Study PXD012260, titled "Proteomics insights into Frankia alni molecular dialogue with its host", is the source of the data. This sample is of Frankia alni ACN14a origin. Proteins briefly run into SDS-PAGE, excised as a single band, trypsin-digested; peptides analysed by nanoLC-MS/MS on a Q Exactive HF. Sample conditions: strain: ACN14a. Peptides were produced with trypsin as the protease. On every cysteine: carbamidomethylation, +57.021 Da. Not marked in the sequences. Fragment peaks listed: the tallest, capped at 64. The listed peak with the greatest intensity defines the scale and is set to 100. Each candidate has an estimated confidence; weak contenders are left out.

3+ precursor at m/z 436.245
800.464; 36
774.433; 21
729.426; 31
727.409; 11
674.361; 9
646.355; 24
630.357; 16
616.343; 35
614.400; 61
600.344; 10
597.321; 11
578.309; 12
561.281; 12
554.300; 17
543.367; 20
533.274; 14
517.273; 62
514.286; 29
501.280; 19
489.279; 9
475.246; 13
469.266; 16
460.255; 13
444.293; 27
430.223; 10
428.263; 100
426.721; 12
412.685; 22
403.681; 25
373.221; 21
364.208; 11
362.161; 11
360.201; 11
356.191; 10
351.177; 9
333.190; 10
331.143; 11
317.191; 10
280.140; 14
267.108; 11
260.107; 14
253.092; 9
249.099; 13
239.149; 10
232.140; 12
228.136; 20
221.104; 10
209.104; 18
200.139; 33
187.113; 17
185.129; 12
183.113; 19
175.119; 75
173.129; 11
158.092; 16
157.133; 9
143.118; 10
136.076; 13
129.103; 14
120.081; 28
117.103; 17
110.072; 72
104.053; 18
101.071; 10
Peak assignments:
- y1 +R, 175.119
- y3 +PT, 373.221
- y3 2+, 187.113
- y4 +S, 460.255
- y5 +G, 517.273
- y6 +V, 616.343
- y7 +L, 729.426
- y8 +A, 800.464
- y9 2+ +H, 469.266
- y12 2+ +NAA, 597.321
- b2 +LN, 228.136
- b6, 578.309
- y1-NH3, 158.092
- y3-NH3, 356.191
- b6-NH3, 561.281
- b7-NH3, 674.361
- a2, 200.139
- int AAH, 280.140
- int AAHA, 351.177
- imm H, 110.072
First choice: LNAAHALVGSPTR
Confidence in the match: 0.99
Elemental formula: C56H95N19O17
Monoisotopic mass: 1305.7153 Da
Explained intensity: 40%
Backbone bonds with an ion: 10 of 12
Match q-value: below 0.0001
Protein: DUF4234 domain-containing protein (FRAAL4469, Q0RHB9)
Position in protein: 117-129
Organism: Frankia alni
Order not shown by the fragments: P11-T12